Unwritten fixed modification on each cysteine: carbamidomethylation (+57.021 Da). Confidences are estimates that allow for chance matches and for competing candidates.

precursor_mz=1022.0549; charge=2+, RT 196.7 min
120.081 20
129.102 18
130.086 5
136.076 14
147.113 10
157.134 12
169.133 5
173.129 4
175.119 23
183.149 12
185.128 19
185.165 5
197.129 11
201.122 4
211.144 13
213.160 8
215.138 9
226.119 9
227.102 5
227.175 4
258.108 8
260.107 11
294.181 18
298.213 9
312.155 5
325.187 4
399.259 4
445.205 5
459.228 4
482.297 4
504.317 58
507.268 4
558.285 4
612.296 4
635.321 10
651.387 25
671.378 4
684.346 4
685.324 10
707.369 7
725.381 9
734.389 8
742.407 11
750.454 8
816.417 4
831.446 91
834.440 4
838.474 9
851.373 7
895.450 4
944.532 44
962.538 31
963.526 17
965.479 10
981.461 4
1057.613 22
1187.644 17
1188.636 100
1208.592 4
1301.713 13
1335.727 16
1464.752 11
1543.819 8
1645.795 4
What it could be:
1. ALLTTNQLPQ[+0.9840]PDVFPLFK [secure, 99%]
Matched intensity: 57%; Cleavages seen: 12 of 17; Protein match: Protein AATF (AATF, Q9NY61); Species: Homo sapiens; Observed mass: 2042.095 Da
Marked peaks: 120.081 (imm F), 129.102 (y1-H2O), 130.086 (y1-NH3), 147.113 (y1), 157.134 (a2), 183.149 (internal-LP-CO), 185.128 (b2), 197.129 (internal-LT-H2O), 211.144 (internal-LP), 215.138 (internal-LT), 227.102 (internal-PQ[+0.9840]), 227.175 (internal-LL), 294.181 (y2), 298.213 (b3), 312.155 (internal-PDV), 399.259 (b4), 445.205 (internal-TTNQ), 482.297 (b5-H2O), 504.317 (y4), 651.387 (y5), 725.381 (b7-NH3), 742.407 (b7), 750.454 (y6), 838.474 (b8-NH3), 944.532 (y8-H2O), 962.538 (y8), 1188.636 (y10), 1301.713 (y11), 1543.819 (y13)

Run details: Organism: Homo sapiens. Experimental condition: run type: fraction series; strain: HEK293; material: cells; dose: 250 µg peptide; fraction: 05. The peptides come from proteins digested with trypsin. Fragmentation used: HCD.